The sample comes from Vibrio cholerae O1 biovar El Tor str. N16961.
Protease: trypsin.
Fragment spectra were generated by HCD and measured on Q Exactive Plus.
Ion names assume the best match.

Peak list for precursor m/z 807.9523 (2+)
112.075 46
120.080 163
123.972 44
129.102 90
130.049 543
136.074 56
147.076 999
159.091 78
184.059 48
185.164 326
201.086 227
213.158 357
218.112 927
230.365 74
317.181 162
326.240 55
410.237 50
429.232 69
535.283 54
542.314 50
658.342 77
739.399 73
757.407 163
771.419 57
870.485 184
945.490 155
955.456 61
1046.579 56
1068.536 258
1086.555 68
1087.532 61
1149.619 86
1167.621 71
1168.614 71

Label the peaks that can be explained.
147.076 y1; 218.112 y2; 317.181 y3; 213.158 b2; 326.240 b3; 542.314 b5; 757.407 b7; 870.485 b8; 1086.555 b10; 130.049 y1-NH3; 201.086 y2-NH3; 739.399 b7-H2O; 1068.536 b10-H2O; 1167.621 b11-H2O; 1168.614 b11-NH3; 185.164 a2; 429.232 internal-IESV

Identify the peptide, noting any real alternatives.
VILSESQIESVIVAQ
Conf.: firm

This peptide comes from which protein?
D-ribose pyranase (rbsD, Q9KN38), residues 57 to 71.

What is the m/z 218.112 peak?
m/z 218.112 is assigned as y2, that is, the last 2 residues (AQ), charge 1+.

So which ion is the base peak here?
The annotation at m/z 147.076 is y1, which stands for the last residue (Q), charge 1+.